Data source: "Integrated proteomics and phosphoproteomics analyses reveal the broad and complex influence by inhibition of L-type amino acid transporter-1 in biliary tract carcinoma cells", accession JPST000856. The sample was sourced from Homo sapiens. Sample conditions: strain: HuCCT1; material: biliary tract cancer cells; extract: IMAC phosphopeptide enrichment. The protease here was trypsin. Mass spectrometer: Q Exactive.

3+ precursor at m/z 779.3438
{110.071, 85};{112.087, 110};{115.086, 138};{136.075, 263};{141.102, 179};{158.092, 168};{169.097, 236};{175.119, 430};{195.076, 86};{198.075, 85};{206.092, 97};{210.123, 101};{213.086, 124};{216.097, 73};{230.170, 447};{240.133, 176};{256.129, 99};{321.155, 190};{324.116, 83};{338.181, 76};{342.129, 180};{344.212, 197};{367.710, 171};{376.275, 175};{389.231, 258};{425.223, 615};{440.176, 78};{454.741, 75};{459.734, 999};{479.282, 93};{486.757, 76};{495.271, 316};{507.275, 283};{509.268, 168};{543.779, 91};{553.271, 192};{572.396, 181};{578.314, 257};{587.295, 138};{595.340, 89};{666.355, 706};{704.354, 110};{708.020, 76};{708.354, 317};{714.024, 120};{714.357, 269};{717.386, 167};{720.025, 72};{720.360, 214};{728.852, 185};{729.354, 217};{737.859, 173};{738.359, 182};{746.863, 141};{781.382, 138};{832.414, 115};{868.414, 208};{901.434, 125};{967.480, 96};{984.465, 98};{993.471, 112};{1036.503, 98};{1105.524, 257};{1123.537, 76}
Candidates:
- [TMT6plex]-NYARDS[Phospho]VSS[Phospho]VSDISQYR, 85%
- [TMT6plex]-NYARDS[Phospho]VS[Phospho]SVSDISQYR, 15%
Calculated mass: 2335.0086 Da; Error: +0.4 ppm; Intensity explained: 52%; Backbone bonds with an ion: 12 of 16; Taxon: Homo sapiens; Measured neutral mass: 2335.010 Da
Identified fragments, taking the likeliest candidate:
{110.071, 85} ?;{112.087, 110} imm(R-NH3);{115.086, 138} ?;{136.075, 263} imm(Y);{141.102, 179} ?;{158.092, 168} y1-NH3;{169.097, 236} ?;{175.119, 430} y1;{195.076, 86} ?;{198.075, 85} ?;{206.092, 97} ?;{210.123, 101} ?;{213.086, 124} ?;{216.097, 73} int. SQ;{230.170, 447} cleaved tag;{240.133, 176} ?;{256.129, 99} ?;{321.155, 190} y2-NH3;{324.116, 83} ?;{338.181, 76} y2;{342.129, 180} ?;{344.212, 197} b1;{367.710, 171} b4^2;{376.275, 175} ?;{389.231, 258} ?;{425.223, 615} b5^2;{440.176, 78} ?;{454.741, 75} ?;{459.734, 999} b6-H3PO4^2;{479.282, 93} a2;{486.757, 76} ?;{495.271, 316} ?;{507.275, 283} b2;{509.268, 168} b7-H3PO4^2;{543.779, 91} ?;{553.271, 192} y4;{572.396, 181} ?;{578.314, 257} b3;{587.295, 138} ?;{595.340, 89} ?;{666.355, 706} y5;{704.354, 110} ?;{708.020, 76} ?;{708.354, 317} ?;{714.024, 120} ?;{714.357, 269} ?;{717.386, 167} b4-NH3;{720.025, 72} ?;{720.360, 214} ?;{728.852, 185} ?;{729.354, 217} ?;{737.859, 173} ?;{738.359, 182} ?;{746.863, 141} ?;{781.382, 138} y6;{832.414, 115} b5-NH3;{868.414, 208} y7;{901.434, 125} ?;{967.480, 96} y8;{984.465, 98} ?;{993.471, 112} ?;{1036.503, 98} y9-H3PO4;{1105.524, 257} ?;{1123.537, 76} y10-H3PO4